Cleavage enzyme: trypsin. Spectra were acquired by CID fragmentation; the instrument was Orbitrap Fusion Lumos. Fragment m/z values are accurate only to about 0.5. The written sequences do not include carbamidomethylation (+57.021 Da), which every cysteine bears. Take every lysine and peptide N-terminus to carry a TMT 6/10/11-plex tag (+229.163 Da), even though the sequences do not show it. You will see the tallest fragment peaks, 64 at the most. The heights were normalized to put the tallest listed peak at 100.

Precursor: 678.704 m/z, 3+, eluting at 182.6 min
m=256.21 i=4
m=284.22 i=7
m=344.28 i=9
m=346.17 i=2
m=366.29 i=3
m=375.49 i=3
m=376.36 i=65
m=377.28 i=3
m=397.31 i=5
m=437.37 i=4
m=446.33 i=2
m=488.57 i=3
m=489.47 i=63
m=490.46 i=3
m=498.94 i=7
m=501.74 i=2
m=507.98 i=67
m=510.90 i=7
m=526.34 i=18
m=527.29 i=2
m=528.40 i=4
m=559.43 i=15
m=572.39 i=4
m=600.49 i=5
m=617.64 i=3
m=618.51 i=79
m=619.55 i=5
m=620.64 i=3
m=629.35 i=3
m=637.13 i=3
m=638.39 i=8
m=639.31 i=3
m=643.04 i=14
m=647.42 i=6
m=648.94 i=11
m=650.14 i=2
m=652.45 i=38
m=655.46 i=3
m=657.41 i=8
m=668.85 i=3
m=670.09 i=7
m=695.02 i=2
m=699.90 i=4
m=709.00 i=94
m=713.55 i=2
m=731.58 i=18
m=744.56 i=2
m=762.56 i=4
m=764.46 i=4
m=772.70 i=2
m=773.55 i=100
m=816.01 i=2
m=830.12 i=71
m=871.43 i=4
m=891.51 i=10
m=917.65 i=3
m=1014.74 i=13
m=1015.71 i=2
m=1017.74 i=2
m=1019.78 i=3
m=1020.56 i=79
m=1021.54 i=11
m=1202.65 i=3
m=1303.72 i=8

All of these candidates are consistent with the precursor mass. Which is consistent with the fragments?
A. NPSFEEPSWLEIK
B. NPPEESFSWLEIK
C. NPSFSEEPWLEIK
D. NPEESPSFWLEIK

Result: C, NPSFSEEPWLEIK. Matching b and y ions: 9 for A, 9 for B, 16 for C and 9 for D.

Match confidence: confident
Peak annotations: {"y1": 376.36, "y2": 489.47, "y3": 618.51, "y4": 731.58, "y4²⁺": 366.29, "y5": 917.65, "y6": 1014.74, "y6²⁺": 507.98, "y7²⁺": 572.39, "y8²⁺": 637.13, "b1": 344.28, "b3": 528.40, "b5": 762.56, "b6": 891.51, "b6²⁺": 446.33, "b7": 1020.56, "b7²⁺": 510.90, "b8²⁺": 559.43, "b9": 1303.72, "b9²⁺": 652.45, "b10²⁺": 709.00, "b11²⁺": 773.55, "b12²⁺": 830.12, "y3-H2O": 600.49, "y4-H2O": 713.55, "b4-H2O": 657.41, "b5-H2O": 744.56, "b6-H2O²⁺": 437.37, "b10-H2O²⁺": 699.90, "b11-H2O²⁺": 764.46, "a4": 647.42, "y1+i": 377.28, "y2+i": 490.46, "y3+i": 619.55, "y6+i": 1015.71, "b7+i": 1021.54}